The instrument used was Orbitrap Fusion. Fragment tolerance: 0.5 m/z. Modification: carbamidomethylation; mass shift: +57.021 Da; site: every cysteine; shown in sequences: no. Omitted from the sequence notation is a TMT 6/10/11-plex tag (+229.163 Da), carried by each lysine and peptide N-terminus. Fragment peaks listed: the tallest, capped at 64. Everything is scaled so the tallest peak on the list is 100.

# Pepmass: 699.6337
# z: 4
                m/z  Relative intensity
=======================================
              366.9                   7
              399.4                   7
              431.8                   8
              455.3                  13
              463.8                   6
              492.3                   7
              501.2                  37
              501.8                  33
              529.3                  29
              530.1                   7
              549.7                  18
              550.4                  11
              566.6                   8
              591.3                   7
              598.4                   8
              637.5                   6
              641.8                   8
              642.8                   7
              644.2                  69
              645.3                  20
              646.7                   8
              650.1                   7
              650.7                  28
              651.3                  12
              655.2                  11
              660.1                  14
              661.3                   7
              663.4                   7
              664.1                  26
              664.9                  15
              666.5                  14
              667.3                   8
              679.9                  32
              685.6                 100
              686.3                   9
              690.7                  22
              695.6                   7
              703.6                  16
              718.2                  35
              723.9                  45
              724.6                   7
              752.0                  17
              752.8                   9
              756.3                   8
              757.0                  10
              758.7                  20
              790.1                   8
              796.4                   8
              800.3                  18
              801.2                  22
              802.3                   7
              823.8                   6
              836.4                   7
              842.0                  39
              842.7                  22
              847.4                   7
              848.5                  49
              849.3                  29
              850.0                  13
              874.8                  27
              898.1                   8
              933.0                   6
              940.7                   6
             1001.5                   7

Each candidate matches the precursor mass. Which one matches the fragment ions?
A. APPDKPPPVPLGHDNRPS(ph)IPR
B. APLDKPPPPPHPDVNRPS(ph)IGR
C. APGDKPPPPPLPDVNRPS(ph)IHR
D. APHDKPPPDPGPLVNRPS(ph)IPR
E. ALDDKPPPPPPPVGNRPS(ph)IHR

Selected: E, ALDDKPPPPPPPVGNRPS(ph)IHR.

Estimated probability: 0.99
Fragment annotation: 501.2 -> a3 or b5^2, 529.3 -> b3, 530.1 -> b3 13C, 591.3 -> y5-H3PO4, 644.2 -> b4, 645.3 -> b4 13C, 655.2 -> y12-H3PO4^2 or y11^2, 718.2 -> y17^3, 752.8 -> y13^2, 801.2 -> y14^2, 842.0 -> b20-H3PO4^3, 874.8 -> b20^3, 898.1 -> y16^2, 1001.5 -> b5